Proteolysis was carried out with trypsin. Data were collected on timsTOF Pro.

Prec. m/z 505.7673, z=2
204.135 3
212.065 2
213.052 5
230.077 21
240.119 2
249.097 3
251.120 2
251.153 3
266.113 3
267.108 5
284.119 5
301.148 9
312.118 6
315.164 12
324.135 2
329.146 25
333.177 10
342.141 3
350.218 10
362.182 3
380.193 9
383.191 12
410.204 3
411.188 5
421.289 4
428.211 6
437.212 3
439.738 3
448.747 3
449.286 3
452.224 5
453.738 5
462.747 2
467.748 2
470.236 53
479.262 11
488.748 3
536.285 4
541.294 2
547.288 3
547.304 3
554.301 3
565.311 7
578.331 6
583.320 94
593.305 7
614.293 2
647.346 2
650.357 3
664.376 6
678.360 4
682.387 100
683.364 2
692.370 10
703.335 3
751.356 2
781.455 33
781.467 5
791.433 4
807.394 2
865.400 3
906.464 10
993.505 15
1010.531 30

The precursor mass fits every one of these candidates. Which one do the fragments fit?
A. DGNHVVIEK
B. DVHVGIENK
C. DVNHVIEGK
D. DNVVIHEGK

D, which is DNVVIHEGK.

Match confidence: confident, 99%
Peak labels:
ion	m/z
y2	204.14
y3	333.18
y4	470.24
y5	583.32
y6	682.39
y7	781.46
b2	230.08
b3	329.15
b4	428.21
b5	541.29
b6	678.36
b7	807.39
y3-H2O	315.16
y4-H2O	452.22
y5-H2O	565.31
y6-H2O	664.38
y8-NH3^2	439.74
b2-H2O	212.07
b2-NH3	213.05
b3-NH3	312.12
b4-H2O	410.20
b4-NH3	411.19
a3	301.15
precursor	1010.53
HE-H2O internal	249.10
HE internal	267.11
VIH internal	350.22
IHE-H2O internal	362.18
IHE internal	380.19
IHEG internal	437.21
VVIH internal	449.29
VIHE internal	479.26